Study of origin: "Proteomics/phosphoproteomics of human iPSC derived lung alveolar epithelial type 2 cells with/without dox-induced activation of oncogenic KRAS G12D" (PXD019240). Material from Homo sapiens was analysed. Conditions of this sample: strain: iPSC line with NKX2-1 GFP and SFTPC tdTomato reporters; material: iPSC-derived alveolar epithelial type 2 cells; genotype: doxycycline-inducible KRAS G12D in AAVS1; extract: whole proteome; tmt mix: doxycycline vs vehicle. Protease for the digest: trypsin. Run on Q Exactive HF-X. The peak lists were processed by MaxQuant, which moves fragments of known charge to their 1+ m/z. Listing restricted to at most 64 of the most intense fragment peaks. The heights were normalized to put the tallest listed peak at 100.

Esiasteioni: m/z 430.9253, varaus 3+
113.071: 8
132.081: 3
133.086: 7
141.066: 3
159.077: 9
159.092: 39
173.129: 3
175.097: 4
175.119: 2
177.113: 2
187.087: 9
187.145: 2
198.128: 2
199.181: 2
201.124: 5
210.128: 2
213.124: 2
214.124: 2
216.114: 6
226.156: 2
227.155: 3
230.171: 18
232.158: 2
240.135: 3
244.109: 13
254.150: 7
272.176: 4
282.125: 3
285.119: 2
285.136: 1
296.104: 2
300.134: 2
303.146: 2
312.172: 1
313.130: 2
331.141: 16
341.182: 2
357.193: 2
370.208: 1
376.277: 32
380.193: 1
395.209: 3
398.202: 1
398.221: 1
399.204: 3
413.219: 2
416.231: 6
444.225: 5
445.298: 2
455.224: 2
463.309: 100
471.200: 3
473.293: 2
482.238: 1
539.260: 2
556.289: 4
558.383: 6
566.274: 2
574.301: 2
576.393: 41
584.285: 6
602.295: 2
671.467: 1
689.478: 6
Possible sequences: {"GTLSGWILSK[+229.1629]": 0.99}
Monoisotopic mass: 1289.7546 Da; Error: -0.4 ppm; Explained intensity: 76%; Bond coverage: 5 of 9; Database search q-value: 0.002; From protein: Calnexin (CANX, P27824); Protein positions: 78-87; Observed mass: 1289.754 Da
Annotation:
113.071: 8 n/a
132.081: 3 n/a
133.086: 7 n/a
141.066: 3 b2-H2O
159.077: 9 b2
159.092: 39 immonium W
173.129: 3 internal LS-CO
175.097: 4 n/a
175.119: 2 n/a
177.113: 2 n/a
187.087: 9 n/a
187.145: 2 n/a
198.128: 2 n/a
199.181: 2 n/a
201.124: 5 internal LS
210.128: 2 n/a
213.124: 2 n/a
214.124: 2 n/a
216.114: 6 internal GW-CO
226.156: 2 n/a
227.155: 3 n/a
230.171: 18 cleaved tag
232.158: 2 y2++
240.135: 3 n/a
244.109: 13 internal GW
254.150: 7 b3-H2O
272.176: 4 n/a
282.125: 3 n/a
285.119: 2 n/a
285.136: 1 n/a
296.104: 2 n/a
300.134: 2 n/a
303.146: 2 n/a
312.172: 1 n/a
313.130: 2 internal SGW-H2O
331.141: 16 internal SGW
341.182: 2 b4-H2O
357.193: 2 internal GWI
370.208: 1 n/a
376.277: 32 y1
380.193: 1 n/a
395.209: 3 n/a
398.202: 1 b5-H2O
398.221: 1 n/a
399.204: 3 n/a
413.219: 2 n/a
416.231: 6 n/a
444.225: 5 internal LSGW
445.298: 2 y2-H2O
455.224: 2 n/a
463.309: 100 y2
471.200: 3 n/a
473.293: 2 n/a
482.238: 1 n/a
539.260: 2 n/a
556.289: 4 n/a
558.383: 6 y3-H2O
566.274: 2 n/a
574.301: 2 a6
576.393: 41 y3
584.285: 6 b6-H2O
602.295: 2 b6
671.467: 1 y4-H2O
689.478: 6 y4